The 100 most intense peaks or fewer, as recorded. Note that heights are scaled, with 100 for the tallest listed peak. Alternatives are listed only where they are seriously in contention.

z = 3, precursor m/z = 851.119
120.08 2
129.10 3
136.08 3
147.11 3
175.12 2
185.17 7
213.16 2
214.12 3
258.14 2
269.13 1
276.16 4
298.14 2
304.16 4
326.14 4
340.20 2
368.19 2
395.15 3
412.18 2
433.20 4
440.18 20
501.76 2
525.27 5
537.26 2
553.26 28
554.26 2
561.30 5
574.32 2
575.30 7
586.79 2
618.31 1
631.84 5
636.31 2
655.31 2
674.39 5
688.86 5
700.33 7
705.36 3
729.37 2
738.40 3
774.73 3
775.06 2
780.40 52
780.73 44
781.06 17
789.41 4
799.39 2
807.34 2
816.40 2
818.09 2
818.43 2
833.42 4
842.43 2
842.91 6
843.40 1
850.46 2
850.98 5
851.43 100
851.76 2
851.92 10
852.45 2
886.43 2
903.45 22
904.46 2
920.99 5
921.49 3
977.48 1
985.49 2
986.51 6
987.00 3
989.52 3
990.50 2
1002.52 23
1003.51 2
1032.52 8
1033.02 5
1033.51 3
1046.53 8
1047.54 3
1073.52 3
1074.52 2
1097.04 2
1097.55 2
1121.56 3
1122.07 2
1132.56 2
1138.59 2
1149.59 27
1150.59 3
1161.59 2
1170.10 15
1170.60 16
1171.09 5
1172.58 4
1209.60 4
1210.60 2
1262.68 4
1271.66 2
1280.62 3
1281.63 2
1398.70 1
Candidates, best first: {"VLPGNVMHELVFNDRVIGGIDEK": 0.90}
PTMs: none
Formula: C113H183N31O34S
Calculated mass: 2550.3264 Da
Protein match: Nucleotide sugar dehydrogenase (Celly_2630, F0R9V2)
Protein positions: 153-175
Measured neutral mass: 2550.335 Da
Stretches of unproven order: G4-V6, H8-E9, L10-I17, G18-D21
Peak assignments: immonium F 120.08; y1-H2O 129.10; y1 147.11; a2 185.17; b2 213.16; y2-H2O 258.14; y2 276.16; y6 618.31; y21³⁺ 780.40; y21³⁺ iso1 780.73; y21³⁺ iso2 781.06; y22³⁺ 818.09; y22³⁺ iso1 818.43; y16²⁺ 920.99; y16²⁺ iso1 921.49; b9 977.48; y17²⁺ 986.51; y17²⁺ iso1 987.00; y20²⁺ 1121.56; y20²⁺ iso1 1122.07; b21²⁺ 1138.59; y21-NH3²⁺ 1161.59; y21²⁺ 1170.10; y21²⁺ iso1 1170.60; y21²⁺ iso2 1171.09

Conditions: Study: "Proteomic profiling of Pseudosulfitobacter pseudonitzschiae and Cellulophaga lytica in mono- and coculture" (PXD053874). The study's record names Cellulophaga lytica and Pseudosulfitobacter pseudonitzschiae. Sample conditions: material: cells from agar colonies; medium: RMAR agar (1.2% agar). Protease used: trypsin. Peptides were fragmented with HCD and the spectra were recorded on Orbitrap Exploris 480.